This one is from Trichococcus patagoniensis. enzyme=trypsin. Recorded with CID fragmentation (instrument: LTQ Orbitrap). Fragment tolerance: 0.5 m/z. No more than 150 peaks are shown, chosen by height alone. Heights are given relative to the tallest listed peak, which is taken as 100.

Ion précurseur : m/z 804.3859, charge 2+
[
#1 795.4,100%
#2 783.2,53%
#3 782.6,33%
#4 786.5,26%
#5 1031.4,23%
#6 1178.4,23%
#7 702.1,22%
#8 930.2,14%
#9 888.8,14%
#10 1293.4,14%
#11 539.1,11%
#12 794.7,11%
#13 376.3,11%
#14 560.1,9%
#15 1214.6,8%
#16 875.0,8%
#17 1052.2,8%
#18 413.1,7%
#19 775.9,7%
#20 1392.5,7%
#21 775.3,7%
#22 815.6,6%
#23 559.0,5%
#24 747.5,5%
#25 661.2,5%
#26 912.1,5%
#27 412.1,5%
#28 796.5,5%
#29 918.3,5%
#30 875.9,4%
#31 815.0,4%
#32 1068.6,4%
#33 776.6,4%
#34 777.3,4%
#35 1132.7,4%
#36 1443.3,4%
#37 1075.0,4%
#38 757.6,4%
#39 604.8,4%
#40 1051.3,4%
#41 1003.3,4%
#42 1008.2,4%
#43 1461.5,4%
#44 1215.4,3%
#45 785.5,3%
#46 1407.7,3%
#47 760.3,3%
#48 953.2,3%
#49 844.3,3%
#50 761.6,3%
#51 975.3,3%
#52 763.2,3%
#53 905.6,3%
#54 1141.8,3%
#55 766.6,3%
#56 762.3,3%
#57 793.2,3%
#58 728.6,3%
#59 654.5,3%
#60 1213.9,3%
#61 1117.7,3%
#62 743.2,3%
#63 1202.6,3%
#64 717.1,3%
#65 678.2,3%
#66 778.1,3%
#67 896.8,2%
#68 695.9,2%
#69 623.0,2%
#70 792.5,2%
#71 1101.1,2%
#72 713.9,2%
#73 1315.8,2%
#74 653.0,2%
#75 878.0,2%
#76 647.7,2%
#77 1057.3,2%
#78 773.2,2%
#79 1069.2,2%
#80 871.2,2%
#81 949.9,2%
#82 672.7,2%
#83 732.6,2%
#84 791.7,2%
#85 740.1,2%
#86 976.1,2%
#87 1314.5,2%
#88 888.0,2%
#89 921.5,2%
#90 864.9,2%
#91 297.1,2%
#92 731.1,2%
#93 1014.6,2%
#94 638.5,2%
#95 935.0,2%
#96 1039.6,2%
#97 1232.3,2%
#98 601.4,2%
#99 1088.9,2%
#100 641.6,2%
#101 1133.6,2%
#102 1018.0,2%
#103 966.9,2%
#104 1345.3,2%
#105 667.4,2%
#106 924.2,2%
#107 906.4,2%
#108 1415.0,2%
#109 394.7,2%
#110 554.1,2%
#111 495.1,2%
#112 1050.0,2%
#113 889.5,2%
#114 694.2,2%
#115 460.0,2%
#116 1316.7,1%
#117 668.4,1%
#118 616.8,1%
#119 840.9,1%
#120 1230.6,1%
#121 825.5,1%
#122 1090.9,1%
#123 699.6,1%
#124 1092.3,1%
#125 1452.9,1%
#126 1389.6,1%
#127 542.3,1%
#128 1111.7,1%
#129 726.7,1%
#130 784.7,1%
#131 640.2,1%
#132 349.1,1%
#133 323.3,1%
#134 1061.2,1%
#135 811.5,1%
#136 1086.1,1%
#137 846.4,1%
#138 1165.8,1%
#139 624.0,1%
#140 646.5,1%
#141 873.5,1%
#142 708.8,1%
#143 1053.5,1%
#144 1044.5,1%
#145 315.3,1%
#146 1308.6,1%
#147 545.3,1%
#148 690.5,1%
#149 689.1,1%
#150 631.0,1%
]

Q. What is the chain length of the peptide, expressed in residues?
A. It contains 13 residues.

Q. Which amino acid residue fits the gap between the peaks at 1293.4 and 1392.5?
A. The two peaks differ by 99.1; this matches valine (V), residue mass 99.1.

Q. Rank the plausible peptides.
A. QSVDFTDIYYTQK
Match confidence: firm

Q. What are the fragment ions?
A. 376.3 (y3), 539.1 (y4), 702.1 (y5), 930.2 (y7), 1031.4 (y8), 1178.4 (y9), 1293.4 (y10), 1392.5 (y11), 678.2 (b6), 793.2 (b7), 1069.2 (b9), 412.1 (b4-H2O), 413.1 (b4-NH3), 559.0 (b5-H2O), 560.1 (b5-NH3), 661.2 (b6-NH3), 775.3 (b7-H2O), 1051.3 (b9-H2O), 1215.4 (b10-NH3), 795.4 (parent-H2O++)

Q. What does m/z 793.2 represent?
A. You are looking at b7 at m/z 793.2, which corresponds to the first 7 residues (QSVDFTD), charge 1+.

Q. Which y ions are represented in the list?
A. y3, y4, y5, y7, y8, y9, y10 and y11.